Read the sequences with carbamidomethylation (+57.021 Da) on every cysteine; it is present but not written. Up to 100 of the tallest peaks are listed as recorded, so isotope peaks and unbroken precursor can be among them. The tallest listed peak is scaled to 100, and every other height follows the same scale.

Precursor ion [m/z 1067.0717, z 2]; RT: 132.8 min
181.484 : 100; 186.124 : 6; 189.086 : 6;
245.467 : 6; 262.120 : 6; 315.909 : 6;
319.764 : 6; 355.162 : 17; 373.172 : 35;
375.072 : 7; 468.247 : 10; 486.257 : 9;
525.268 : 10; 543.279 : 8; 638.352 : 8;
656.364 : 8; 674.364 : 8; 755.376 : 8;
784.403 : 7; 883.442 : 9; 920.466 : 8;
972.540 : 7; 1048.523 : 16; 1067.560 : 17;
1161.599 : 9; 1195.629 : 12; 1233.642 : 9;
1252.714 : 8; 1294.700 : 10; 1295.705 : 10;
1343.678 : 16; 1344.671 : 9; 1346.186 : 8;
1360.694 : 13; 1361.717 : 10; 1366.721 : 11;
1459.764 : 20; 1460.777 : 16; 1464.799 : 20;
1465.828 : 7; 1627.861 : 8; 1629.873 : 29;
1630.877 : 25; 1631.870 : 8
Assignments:
  189.086 b2
  373.172 b4-H2O
  486.257 b5-H2O
  543.279 b6-H2O
  656.364 b7-H2O
  674.364 b7
  920.466 y7
  972.540 b10
  1048.523 y9
  1161.599 y10
  1343.678 y12-NH3
  1344.671 y12-NH3 13C
  1360.694 y12
  1459.764 y13
  1460.777 y13 13C
  1629.873 y15
  1630.877 y15 13C
  1631.870 y15 13C2
Peptide matches:
1. STTTIGLVQALGAHLYQNVF (high)
Formula: C97H153N25O29
Calculated mass: 2132.1266 Da
Bonds covered: 7 of 19
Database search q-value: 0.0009
Source protein: C-1-tetrahydrofolate synthase, cytoplasmic (MTHFD1, P11586)
Location: 387-406
Residues whose order the peaks leave open: S1-T2, T3-I5, G6-L7, Q9-A10, G12-A13, H14-F20

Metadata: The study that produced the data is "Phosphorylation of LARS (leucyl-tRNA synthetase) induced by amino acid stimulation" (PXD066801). Sample: Homo sapiens. Conditions of this sample: strain: HEK293T; material: cells; genotype: overexpression of FLAG-tagged LARS; extract: anti-FLAG affinity purification, in-gel digest of LARS band. Proteins were digested with trypsin. Data acquired on Orbitrap Eclipse.